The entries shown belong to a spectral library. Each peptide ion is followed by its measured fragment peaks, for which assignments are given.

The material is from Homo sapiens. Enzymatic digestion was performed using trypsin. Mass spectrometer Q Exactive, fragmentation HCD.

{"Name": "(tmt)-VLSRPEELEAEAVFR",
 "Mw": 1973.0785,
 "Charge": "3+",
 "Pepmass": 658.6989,
 "peak_list": [[102.055, 25, "imm E"], [120.081, 26, "imm F"], [136.076, 33], [175.119, 29, "y(1)"], [230.170, 57, "tag ion"], [322.164, 18], [376.275, 44], [428.242, 17], [433.296, 27], [442.325, 13, "b(2)"], [456.752, 29], [473.328, 90], [490.318, 60], [492.290, 16, "y(4)"], [535.309, 12], [546.271, 67], [561.355, 15], [605.345, 70], [643.325, 26], [648.390, 18], [668.432, 17, "b(4)-NH3"], [677.384, 12, "b(10)++"], [692.373, 18, "y(6)"], [720.372, 79], [728.409, 18], [741.903, 36, "b(11)++"], [756.408, 86], [777.429, 60, "b(12)++"], [777.919, 17], [827.470, 13], [833.456, 37], [855.479, 23], [876.500, 14], [908.987, 22], [909.486, 27], [912.498, 100], [991.529, 16], [1000.517, 12], [1011.568, 34], [1289.642, 16, "y(11)"]]}
Match confidence: almost certain